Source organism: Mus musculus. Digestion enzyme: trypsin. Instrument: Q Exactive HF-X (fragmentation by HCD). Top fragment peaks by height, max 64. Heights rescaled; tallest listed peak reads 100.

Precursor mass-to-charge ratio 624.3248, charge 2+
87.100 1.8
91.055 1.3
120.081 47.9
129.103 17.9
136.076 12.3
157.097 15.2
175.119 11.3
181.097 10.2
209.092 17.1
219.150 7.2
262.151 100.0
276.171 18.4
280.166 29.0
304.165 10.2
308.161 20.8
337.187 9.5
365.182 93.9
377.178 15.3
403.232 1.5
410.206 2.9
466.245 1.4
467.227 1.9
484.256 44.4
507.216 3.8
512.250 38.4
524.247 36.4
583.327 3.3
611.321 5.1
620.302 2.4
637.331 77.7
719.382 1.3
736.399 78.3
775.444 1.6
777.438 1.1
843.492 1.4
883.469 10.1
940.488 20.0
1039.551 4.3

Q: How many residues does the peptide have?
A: The peptide has 11 residues.

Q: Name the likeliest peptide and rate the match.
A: [-17.0265]-QPVGFVIFDSR
How sure: 99%
Runners-up: none in contention

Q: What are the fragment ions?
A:
m/z 120.08: imm F
m/z 129.10: internal-VG-CO
m/z 157.10: internal-VG
m/z 175.12: y1
m/z 181.10: a2
m/z 209.09: b2
m/z 262.15: y2
m/z 280.17: a3
m/z 304.17: internal-VGF
m/z 308.16: b3
m/z 337.19: a4
m/z 365.18: b4
m/z 377.18: y3
m/z 403.23: internal-VGFV
m/z 484.26: a5
m/z 507.22: y4-NH3
m/z 512.25: b5
m/z 524.25: y4
m/z 583.33: a6
m/z 611.32: b6
m/z 620.30: y5-NH3
m/z 637.33: y5
m/z 736.40: y6
m/z 883.47: y7
m/z 940.49: y8
m/z 1039.55: y9

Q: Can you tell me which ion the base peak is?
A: The ion y2 gives the peak at m/z 262.151; it corresponds to the last 2 residues (SR), charge 1+.